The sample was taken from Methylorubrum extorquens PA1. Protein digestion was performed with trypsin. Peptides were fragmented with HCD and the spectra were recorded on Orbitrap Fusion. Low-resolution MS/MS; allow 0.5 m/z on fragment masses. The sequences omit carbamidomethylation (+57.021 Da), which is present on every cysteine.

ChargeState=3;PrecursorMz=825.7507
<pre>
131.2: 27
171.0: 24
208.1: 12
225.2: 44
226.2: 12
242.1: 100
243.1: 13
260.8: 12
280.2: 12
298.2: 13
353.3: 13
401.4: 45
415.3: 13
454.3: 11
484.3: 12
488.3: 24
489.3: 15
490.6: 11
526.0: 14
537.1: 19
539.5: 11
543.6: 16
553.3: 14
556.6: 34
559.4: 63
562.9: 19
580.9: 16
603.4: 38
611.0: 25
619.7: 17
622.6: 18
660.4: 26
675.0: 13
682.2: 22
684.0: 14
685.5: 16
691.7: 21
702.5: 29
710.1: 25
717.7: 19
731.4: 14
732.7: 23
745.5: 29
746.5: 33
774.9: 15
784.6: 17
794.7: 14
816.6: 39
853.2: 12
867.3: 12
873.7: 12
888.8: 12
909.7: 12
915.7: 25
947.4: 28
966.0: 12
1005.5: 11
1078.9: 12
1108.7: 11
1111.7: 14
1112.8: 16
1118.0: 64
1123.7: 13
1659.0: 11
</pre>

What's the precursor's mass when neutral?
Evaluating 3 × (m/z − 1.00728) gives 2474.230 Da.

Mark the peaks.
401.4  y3 +PER
488.3  y4 +S
559.4  y5 +A
280.2  y5 2+
745.5  y6 +W
816.6  y7 +A
915.7  y8 +V
1111.7  y10 +PV
556.6  y10 2+
794.7  y14 2+
1659.0  y15 +A
947.4  y17 2+ +PH
1118.0  y20 2+ +PDE
242.1  b2 +LQ
454.3  b4 +PD
731.4  b13 2+
1108.7  y20-H2O 2+
225.2  b2-NH3

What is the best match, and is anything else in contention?
LQPDEPHAVYVDPVVAWASPER (firm, 99%)

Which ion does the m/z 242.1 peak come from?
Peak at m/z 242.1, assigned b2: the first 2 residues (LQ), charge 1+.

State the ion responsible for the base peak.
The ion b2 gives the peak at m/z 242.1; it corresponds to the first 2 residues (LQ), charge 1+.

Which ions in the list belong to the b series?
b2, b4 and b13.

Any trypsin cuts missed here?
The peptide contains none.